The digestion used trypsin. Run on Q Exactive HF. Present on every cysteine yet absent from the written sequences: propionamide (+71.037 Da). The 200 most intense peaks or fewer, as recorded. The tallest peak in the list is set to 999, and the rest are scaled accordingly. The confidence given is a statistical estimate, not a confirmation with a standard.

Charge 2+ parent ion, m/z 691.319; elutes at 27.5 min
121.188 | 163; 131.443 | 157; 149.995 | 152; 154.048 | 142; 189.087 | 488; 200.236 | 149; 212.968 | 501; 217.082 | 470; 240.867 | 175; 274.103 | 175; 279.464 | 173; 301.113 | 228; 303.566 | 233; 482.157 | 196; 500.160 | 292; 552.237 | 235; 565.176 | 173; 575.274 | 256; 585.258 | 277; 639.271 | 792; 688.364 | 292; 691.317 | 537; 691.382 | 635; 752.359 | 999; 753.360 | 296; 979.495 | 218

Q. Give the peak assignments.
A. 552.237 [y5] | 639.271 [y6 +S] | 752.359 [y7 +I] | 979.495 [y9 +NI] | 217.082 [b2 +SE] | 274.103 [b3 +G] | 575.274 [y6-CH4SO] | 688.364 [y7-CH4SO] | 500.160 [b5-NH3] | 189.087 [a2] | 691.317 [p^2] | 301.113 [internal GEN] | 753.360 [y7 13C]

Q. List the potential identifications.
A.
1) SEGENIISSNM[+15.9949]GK | 99%

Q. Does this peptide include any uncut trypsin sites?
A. No, none.

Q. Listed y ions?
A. y5, y6, y7 and y9.